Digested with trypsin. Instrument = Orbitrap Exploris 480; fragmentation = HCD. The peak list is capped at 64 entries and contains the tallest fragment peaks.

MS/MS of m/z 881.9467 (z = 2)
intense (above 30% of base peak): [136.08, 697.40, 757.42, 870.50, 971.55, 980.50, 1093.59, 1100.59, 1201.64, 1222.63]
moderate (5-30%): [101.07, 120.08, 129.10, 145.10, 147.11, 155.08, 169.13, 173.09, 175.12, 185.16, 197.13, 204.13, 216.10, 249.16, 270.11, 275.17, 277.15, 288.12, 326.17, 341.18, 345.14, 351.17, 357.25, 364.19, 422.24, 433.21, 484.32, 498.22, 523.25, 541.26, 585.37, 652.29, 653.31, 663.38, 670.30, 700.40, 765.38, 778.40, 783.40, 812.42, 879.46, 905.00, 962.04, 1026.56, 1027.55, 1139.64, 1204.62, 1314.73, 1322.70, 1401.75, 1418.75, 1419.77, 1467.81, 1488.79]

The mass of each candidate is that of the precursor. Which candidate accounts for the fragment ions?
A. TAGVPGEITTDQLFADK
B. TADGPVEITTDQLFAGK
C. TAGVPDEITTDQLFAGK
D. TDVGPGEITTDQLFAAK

B
In terms of matched b and y ions, the counts are 2 for A, 17 for B, 14 for C and 1 for D.

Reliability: 0.99
Peak annotations: 980.50 is y9, 1093.59 is y10, 1222.63 is y11, 879.46 is y8, 275.17 is y3, 422.24 is y4, 204.13 is y2, 173.09 is b2, 120.08 is F immonium, 145.10 is a2, 778.40 is y7, 670.30 is b7, 147.11 is y1, 652.29 is b7-H2O, 783.40 is b8, 345.14 is b4, 129.10 is y1-H2O, 1418.75 is y13, 326.17 is internal PVE, 523.25 is b6-H2O, 541.26 is b6, 765.38 is b8-H2O, 1204.62 is y11-H2O, 101.07 is Q immonium, 663.38 is y6, 270.11 is b3-H2O, 155.08 is b2-H2O, 288.12 is b3
Looks chimeric with: SAGYDTQLGGNIGTAVLTLDPPKAER/3 at m/z 882.12, with 175.12 is y1, 216.10 is b3, 697.40 is y6, 812.42 is y7, 1026.56 is y9, 1139.64 is y10, 1467.81 is y14